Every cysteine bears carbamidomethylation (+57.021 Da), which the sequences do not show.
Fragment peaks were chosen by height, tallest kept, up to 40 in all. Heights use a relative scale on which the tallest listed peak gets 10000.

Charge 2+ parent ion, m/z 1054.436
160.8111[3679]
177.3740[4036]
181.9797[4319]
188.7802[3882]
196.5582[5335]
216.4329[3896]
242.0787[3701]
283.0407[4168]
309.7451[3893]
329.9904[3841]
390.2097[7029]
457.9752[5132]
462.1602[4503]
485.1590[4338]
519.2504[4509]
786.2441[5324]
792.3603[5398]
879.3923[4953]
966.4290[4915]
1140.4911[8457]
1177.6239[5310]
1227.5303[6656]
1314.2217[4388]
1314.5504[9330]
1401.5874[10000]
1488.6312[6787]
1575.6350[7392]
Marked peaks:
390.2097  y3 +QSR
519.2504  y4 +E
792.3603  y6 +SW
879.3923  y7 +S
966.4290  y8 +S
1140.4911  y10 +SS
1227.5303  y11 +S
1314.5504  y12 +S
1401.5874  y13 +S
1488.6312  y14 +S
1575.6350  y15 +S
First choice: VDGSSSSSSSSSSSSSWEQSR (prob. 0.99)
PTMs: none; Formula: C80H126N26O41; Bonds covered: 11 of 20; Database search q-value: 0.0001; Species: Sparus aurata

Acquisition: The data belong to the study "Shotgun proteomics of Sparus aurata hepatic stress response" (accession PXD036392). This sample is of Sparus aurata origin. Sample details: material: liver; trial: overcrowding; time: 54 days. Digested with trypsin. The spectra were recorded on Q Exactive.